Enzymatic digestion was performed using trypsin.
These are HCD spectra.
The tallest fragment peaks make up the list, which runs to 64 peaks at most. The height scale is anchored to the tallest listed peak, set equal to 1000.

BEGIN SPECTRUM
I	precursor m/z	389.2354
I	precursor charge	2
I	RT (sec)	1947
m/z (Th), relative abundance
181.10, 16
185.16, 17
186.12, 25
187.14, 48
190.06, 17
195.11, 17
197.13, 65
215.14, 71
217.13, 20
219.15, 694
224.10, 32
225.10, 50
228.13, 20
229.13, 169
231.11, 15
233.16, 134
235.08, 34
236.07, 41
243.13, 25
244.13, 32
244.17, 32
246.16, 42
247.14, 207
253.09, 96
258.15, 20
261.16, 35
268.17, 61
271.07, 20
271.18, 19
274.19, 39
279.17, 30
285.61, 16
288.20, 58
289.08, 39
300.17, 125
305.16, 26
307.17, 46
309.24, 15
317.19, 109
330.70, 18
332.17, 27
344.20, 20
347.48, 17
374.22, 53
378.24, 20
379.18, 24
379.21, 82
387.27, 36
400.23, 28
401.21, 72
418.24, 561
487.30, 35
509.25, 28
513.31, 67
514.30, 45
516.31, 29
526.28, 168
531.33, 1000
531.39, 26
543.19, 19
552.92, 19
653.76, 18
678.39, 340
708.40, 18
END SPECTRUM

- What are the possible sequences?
  VFITAAR (almost certain, 99%)

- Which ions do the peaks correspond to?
  246.16,y2
317.19,y3
418.24,y4
531.33,y5
678.39,y6
247.14,b2
300.17,y3-NH3
400.23,y4-H2O
401.21,y4-NH3
513.31,y5-H2O
330.70,y6-H2O++
514.30,b5-H2O
219.15,a2
187.14,internal IT-CO
197.13,internal IT-H2O
215.14,internal IT
233.16,internal FI-CO
244.13,internal TAA
261.16,internal FI